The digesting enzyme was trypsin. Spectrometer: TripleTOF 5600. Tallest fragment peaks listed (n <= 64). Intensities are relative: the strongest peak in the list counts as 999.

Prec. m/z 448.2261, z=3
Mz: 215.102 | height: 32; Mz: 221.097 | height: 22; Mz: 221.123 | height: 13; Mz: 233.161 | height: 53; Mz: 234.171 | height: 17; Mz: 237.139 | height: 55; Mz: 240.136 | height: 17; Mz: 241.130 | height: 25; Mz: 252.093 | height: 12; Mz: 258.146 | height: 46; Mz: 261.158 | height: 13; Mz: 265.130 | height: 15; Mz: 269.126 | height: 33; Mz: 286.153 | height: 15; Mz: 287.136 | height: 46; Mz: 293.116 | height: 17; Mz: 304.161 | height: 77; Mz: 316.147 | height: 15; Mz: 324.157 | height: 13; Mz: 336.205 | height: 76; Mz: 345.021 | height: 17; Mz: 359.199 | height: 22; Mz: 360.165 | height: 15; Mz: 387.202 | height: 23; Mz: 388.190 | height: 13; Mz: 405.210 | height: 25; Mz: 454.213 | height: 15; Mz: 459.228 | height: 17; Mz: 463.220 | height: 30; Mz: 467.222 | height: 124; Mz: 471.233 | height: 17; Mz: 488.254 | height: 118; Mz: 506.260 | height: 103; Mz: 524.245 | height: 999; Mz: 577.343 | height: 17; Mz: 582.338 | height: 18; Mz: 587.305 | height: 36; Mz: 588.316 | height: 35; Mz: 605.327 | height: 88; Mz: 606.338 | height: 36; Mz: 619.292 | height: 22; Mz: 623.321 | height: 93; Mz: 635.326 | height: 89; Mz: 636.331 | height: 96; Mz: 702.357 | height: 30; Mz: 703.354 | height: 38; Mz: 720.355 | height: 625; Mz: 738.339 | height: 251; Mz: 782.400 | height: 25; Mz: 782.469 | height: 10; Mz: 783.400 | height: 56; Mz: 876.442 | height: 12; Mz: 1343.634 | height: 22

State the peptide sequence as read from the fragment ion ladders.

Precursor at m/z 448.2261 and 3+, hence neutral mass 1341.656 Da.

y series, reading in from the C-terminus, initial value water plus a proton (19.018):
y2 304.161: +285.143 = possibly E + R, or V + W
y3 467.222: +163.061 = Y
y4 524.245: +57.023 = G
y5 623.321: +99.076 = V
y6 738.339: +115.018 = D
From: last y ion; to: whole peptide (MH+); difference: 604.32 = an open gap

b series (read from the N-terminus; start 1.007, a proton):
b2 258.146: +257.139 = possibly E + K, or R + T
b3 405.210: +147.064 = F
b4 506.260: +101.050 = T
b5 605.327: +99.067 = V
b6 720.355: +115.028 = D
b? 876.442: +156.087 = possibly R, or G + V
From the last b ion to the whole peptide (MH+ - H2O): 448.21 = an open gap

From these steps alone: {257.139}FTVDVGY{285.143}.

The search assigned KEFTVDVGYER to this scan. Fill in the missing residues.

257.139 Da is KE, whose residues add up to 257.138.
285.143 Da is ER, whose residues add up to 285.144.
Calculated mass 1341.656 Da; observed 1341.656 Da.

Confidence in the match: 0.99
Matched peaks:
* 304.161 = y2
* 467.222 = y3
* 524.245 = y4
* 623.321 = y5
* 738.339 = y6
* 258.146 = b2
* 405.210 = b3
* 506.260 = b4
* 605.327 = b5
* 720.355 = b6
* 876.442 = b8
* 286.153 = y2-H2O
* 287.136 = y2-NH3
* 240.136 = b2-H2O
* 387.202 = b3-H2O
* 388.190 = b3-NH3
* 488.254 = b4-H2O
* 215.102 = internal VD
* 463.220 = internal FTVD